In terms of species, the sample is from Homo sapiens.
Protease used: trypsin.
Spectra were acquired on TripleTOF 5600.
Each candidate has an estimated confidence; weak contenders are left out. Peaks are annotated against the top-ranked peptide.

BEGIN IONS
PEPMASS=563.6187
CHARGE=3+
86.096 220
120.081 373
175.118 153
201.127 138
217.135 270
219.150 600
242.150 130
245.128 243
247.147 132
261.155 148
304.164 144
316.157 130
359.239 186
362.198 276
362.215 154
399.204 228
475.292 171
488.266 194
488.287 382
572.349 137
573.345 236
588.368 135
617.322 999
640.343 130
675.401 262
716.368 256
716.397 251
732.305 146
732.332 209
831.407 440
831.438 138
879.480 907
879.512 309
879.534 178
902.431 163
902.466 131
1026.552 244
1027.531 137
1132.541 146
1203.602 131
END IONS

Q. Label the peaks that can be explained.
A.
- y1, 175.12
- y3, 359.24
- y4, 488.29
- y5, 617.32
- y6, 716.40
- y7, 831.41
- y8, 902.47
- y10, 1132.54
- y11, 1203.60
- b2, 242.15
- b6-H2O, 640.34
- imm. L/I, 86.10
- imm. F, 120.08

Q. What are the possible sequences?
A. LQPFATEADVEEALR
ID confidence: high
Other candidates: none close

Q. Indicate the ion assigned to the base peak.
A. m/z 617.322 is labelled y5, which refers to the last 5 residues (EEALR), charge 1+.

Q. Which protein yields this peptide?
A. DNA replication licensing factor MCM5 (MCM5, P33992), residues 628 to 642.

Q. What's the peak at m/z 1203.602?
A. That's y11 at m/z 1203.602, in other words the last 11 residues (ATEADVEEALR), charge 1+.